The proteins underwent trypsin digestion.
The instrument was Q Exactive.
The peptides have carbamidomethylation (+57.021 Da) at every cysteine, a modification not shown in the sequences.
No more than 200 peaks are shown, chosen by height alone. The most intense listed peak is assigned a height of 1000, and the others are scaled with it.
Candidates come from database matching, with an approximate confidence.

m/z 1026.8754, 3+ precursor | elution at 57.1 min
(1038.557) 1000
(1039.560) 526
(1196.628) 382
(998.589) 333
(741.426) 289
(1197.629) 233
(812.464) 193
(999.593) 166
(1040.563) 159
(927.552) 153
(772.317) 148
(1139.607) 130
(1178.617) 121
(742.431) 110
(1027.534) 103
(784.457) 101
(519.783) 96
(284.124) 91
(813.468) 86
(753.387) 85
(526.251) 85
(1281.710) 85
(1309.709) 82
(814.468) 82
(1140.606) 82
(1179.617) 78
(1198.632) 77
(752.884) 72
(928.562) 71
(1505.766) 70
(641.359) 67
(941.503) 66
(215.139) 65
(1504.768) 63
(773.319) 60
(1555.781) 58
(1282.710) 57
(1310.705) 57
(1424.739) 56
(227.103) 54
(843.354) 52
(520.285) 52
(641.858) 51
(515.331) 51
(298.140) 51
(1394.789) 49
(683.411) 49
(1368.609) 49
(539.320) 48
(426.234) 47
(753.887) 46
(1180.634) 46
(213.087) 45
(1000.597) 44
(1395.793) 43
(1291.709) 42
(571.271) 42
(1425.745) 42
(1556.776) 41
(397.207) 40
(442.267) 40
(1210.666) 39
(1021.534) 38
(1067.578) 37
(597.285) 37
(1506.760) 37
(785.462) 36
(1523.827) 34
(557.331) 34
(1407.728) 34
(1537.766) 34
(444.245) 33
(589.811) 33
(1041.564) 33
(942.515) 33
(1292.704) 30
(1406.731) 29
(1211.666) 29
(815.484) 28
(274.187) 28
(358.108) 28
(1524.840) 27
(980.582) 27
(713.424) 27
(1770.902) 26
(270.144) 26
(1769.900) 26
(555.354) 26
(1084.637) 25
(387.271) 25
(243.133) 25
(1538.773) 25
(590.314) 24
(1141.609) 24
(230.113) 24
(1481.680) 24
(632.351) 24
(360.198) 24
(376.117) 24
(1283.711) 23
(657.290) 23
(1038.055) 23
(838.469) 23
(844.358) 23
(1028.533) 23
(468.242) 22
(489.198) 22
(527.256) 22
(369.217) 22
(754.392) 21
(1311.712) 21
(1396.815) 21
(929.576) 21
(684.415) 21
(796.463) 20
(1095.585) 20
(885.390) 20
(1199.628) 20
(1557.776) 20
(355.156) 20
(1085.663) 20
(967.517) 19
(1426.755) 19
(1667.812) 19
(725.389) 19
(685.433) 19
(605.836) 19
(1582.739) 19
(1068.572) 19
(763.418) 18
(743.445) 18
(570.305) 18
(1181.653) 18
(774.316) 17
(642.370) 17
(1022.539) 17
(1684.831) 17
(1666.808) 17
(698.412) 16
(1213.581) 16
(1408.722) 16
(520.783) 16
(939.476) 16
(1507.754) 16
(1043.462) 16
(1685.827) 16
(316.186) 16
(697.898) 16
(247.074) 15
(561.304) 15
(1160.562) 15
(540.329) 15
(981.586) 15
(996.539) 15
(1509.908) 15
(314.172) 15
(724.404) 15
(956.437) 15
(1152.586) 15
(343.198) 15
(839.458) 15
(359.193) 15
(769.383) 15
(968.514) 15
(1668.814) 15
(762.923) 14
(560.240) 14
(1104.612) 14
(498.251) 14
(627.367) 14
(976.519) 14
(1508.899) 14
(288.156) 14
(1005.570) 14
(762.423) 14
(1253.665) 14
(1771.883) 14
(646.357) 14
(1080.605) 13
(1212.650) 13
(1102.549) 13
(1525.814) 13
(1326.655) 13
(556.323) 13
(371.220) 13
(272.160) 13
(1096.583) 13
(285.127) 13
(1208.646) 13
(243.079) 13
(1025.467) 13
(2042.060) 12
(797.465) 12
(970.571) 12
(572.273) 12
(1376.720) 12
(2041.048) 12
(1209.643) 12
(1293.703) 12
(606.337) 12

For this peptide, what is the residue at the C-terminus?
The residue is arginine (R).

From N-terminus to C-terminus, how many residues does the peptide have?
Its length is 29 residues.

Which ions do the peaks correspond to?
213.087 internal PD, 215.139 b2, 227.103 internal PE, 230.113 internal TGA, 243.133 internal EL, 247.074 internal MD, 272.160 internal ITG, 274.187 y2, 284.124 internal APD, 285.127 internal APD M+1, 298.140 internal PEA, 314.172 internal ELA, 316.186 b3, 343.198 internal ITGA, 358.108 internal EMD-H2O, 371.220 y6^2, 376.117 internal EMD, 387.271 y3, 397.207 internal LAPD, 426.234 b5-H2O, 442.267 internal ALKE, 444.245 b5, 468.242 internal PEQL, 489.198 internal LEMD, 515.331 y4, 519.783 y9^2, 520.285 y9^2 M+1, 520.783 y9^2 M+2, 526.251 internal PDALE, 527.256 internal PDALE M+1, 539.320 b6-H2O, 557.331 b6, 561.304 y10-H2O^2, 570.305 y10^2, 589.811 y11-H2O^2, 590.314 y11-H2O^2 M+1, 605.836 b12^2, 606.337 b12^2 M+1, 632.351 b13-H2O^2, 641.359 b13^2, 641.858 b13^2 M+1, 646.357 y12-H2O^2, 657.290 internal PDALEM, 697.898 b14^2, 724.404 y6-NH3, 741.426 y6, 742.431 y6 M+1, 762.423 b15^2, 762.923 b15^2 M+1, 763.418 b15^2 M+2, 769.383 y14-H2O^2, 796.463 b8-H2O, 797.465 b8-H2O M+1, 812.464 y7, 813.468 y7 M+1, 814.468 y7 M+2, 927.552 b9, 928.562 b9 M+1, 941.503 y8, 980.582 b10-H2O, 981.586 b10-H2O M+1, 998.589 b10, 999.593 b10 M+1, 1000.597 b10 M+2, 1021.534 y9-NH3, 1022.539 y9-NH3 M+1, 1038.557 y9, 1039.560 y9 M+1, 1040.563 y9 M+2, 1041.564 y9 M+3, 1139.607 y10, 1140.606 y10 M+1, 1141.609 y10 M+2, 1178.617 y11-H2O, 1179.617 y11-H2O M+1, 1196.628 y11, 1197.629 y11 M+1, 1198.632 y11 M+2, 1199.628 y11 M+3, 1210.666 b12, 1211.666 b12 M+1, 1281.710 b13, 1282.710 b13 M+1, 1283.711 b13 M+2, 1291.709 y12-H2O, 1292.704 y12-H2O M+1, 1293.703 y12-H2O M+2, 1309.709 y12, 1310.705 y12 M+1, 1311.712 y12 M+2, 1394.789 b14, 1395.793 b14 M+1, 1406.731 y13-H2O, 1407.728 y13-H2O M+1, 1408.722 y13-H2O M+2, 1424.739 y13, 1425.745 y13 M+1, 1426.755 y13 M+2, 1523.827 b15, 1524.840 b15 M+1, 1537.766 y14-H2O, 1538.773 y14-H2O M+1, 1555.781 y14, 1556.776 y14 M+1, 1557.776 y14 M+2, 1666.808 y15-H2O, 1667.812 y15-H2O M+1, 1668.814 y15-H2O M+2, 1684.831 y15, 1685.827 y15 M+1, 1769.900 b17, 1770.902 b17 M+1, 2041.048 b20, 2042.060 b20 M+1

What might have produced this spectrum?
TITGALKELAPDALEMDLGTPEAPEQLVR, probability 99%

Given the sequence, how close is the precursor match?
With a calculated m/z of 1026.8724, the error comes to +2.9 ppm.

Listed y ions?
y2, y3, y4, y6, y7, y8, y9, y10, y11, y12, y13, y14 and y15.